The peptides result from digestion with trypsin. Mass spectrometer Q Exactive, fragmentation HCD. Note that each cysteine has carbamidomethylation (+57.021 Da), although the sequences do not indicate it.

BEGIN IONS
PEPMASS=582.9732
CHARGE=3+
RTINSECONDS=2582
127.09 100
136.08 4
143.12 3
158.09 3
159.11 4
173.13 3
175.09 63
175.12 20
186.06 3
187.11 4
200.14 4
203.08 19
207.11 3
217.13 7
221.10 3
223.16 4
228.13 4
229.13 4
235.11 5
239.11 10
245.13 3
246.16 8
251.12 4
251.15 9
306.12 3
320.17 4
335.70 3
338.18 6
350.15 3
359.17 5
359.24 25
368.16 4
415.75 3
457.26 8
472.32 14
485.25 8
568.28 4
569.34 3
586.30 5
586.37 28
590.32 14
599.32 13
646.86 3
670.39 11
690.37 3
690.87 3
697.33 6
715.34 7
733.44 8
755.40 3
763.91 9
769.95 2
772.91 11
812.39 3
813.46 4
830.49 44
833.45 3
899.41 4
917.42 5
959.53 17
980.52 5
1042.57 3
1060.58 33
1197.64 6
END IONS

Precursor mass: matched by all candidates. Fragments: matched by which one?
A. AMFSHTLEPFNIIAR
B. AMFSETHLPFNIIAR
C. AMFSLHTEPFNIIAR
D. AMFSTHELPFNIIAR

Option C.

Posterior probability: 99%
Ion assignments: 175.12 y1, 246.16 y2, 359.24 y3, 472.32 y4, 586.37 y5, 733.44 y6, 830.49 y7, 415.75 y7++, 959.53 y8, 1060.58 y9, 1197.64 y10, 599.32 y10++, 772.91 y13++, 203.08 b2, 917.42 b8, 158.09 y1-NH3, 229.13 y2-NH3, 569.34 y5-NH3, 813.46 y7-NH3, 1042.57 y9-H2O, 590.32 y10-H2O++, 646.86 y11-H2O++, 690.37 y12-H2O++, 763.91 y13-H2O++, 899.41 b8-H2O, 175.09 a2, 200.14 int NI-CO, 207.11 int FS-CO, 217.13 int PF-CO, 221.10 int HT-H2O, 223.16 int LH-CO, 228.13 int NI, 235.11 int FS, 239.11 int HT, 245.13 int PF, 251.15 int LH, 320.17 int SLH-H2O, 338.18 int SLH, 350.15 int HTE-H2O, 359.17 int PFN, 368.16 int HTE, 485.25 int FSLH, 690.87 y12-H2O++ 13C